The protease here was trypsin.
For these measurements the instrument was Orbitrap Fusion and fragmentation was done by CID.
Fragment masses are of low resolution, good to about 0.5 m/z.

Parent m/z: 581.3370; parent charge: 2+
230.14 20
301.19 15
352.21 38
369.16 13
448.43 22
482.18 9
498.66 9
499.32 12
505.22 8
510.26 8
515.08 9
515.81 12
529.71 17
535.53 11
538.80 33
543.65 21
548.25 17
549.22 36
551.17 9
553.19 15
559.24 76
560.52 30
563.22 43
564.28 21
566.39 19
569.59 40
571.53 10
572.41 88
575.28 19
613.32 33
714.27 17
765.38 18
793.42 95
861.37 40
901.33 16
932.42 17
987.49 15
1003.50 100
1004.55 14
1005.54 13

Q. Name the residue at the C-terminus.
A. R, that is, arginine.

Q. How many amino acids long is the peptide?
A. 8 residues.

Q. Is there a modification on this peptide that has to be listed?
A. Yes. Modification(s): a TMT 6/10/11-plex tag on the N-terminus.

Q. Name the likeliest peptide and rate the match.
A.
- (+229.16)-AFTPFPPR (99%)

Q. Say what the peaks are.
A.
| m/z | ion |
|---|---|
| 301.19 | b1 |
| 369.16 | y3 |
| 549.22 | b3 |
| 572.41 | precursor-H2O++ |
| 613.32 | y5 |
| 714.27 | y6 |
| 765.38 | a5 |
| 793.42 | b5 |
| 861.37 | y7 |
| 987.49 | b7 |